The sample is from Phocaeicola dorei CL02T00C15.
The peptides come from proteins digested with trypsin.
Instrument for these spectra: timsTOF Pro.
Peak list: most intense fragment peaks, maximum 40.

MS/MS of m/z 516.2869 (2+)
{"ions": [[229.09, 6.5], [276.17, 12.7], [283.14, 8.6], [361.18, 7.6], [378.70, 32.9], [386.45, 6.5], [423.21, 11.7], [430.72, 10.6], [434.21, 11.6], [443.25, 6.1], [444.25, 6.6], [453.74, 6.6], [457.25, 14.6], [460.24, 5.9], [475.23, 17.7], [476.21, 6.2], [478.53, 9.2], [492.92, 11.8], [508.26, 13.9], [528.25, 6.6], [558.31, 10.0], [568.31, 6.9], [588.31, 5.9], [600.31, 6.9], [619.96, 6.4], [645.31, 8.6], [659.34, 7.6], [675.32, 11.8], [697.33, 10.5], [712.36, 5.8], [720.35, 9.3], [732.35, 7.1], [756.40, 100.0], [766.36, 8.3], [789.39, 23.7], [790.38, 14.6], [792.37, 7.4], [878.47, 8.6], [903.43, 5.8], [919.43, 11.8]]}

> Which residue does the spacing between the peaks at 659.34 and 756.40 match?
Between the peaks lies a gap of 97.06, matching proline (P), for which the residue mass is 97.05.

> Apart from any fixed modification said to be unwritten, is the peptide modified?
No reportable modification.

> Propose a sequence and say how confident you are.
FKPTTPGQR - 0.98

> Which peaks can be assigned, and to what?
y4 457.25, y5 558.31, y6 659.34, y7 756.40, y7++ 378.70, b2 276.17, b7-NH3 712.36

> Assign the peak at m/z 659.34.
You are looking at y6 at m/z 659.34, which corresponds to the last 6 residues (TTPGQR), charge 1+.

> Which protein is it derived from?
Large ribosomal subunit protein uL2 (rplB, A0A5C6KWW5), residues 6 to 14.

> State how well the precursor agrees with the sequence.
We calculate m/z 516.2853, so the error is +3.2 ppm.